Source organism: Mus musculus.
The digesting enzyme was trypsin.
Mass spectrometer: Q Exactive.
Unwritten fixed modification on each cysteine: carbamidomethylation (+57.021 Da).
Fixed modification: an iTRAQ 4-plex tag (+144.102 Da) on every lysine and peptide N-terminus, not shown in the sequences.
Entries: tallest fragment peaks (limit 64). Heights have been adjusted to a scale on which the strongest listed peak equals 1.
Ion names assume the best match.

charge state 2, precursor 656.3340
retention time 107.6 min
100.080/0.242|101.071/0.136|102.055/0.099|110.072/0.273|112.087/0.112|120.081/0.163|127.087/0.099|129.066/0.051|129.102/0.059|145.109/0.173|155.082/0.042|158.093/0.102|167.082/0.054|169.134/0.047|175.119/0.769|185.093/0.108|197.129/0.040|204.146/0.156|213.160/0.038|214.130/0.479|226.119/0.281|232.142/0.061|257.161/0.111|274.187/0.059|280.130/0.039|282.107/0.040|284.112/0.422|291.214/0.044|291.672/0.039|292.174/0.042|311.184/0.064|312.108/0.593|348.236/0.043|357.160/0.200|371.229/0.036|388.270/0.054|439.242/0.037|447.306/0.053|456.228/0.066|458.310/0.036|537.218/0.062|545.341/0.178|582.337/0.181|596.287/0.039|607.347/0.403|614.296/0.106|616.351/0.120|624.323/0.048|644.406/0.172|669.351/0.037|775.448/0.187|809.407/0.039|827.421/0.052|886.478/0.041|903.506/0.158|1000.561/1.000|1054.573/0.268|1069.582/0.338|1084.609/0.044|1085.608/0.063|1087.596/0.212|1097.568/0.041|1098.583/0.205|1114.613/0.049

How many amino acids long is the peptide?
The peptide is 10 residues long.

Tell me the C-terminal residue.
Arginine, symbol R.

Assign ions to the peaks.
y9 1000.561
y1 175.119
b1 312.108
a1 284.112
precursor-H3PO4 2+ 607.347
internal-PQ 226.119
internal-PQM 357.160
y7 775.448
y5 545.341
tag ion 145.109
y6 644.406
y8 903.506
Imm-Q 101.071
Imm-R-NH3 112.087
y2-NH3 257.161
internal-PQMVSA 614.296
y1-NH3 158.093
internal-PQMV 456.228
b2-H3PO4 311.184
b3 537.218
y2 274.187
b7-H3PO4 827.421
y8-NH3 886.478
internal-IV 213.160
b5-H3PO4 669.351
b3-H3PO4 439.242
y4 458.310
internal-VSAI 371.229

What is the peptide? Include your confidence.
S(+79.97)PQMVSAIVR
P(correct): 99%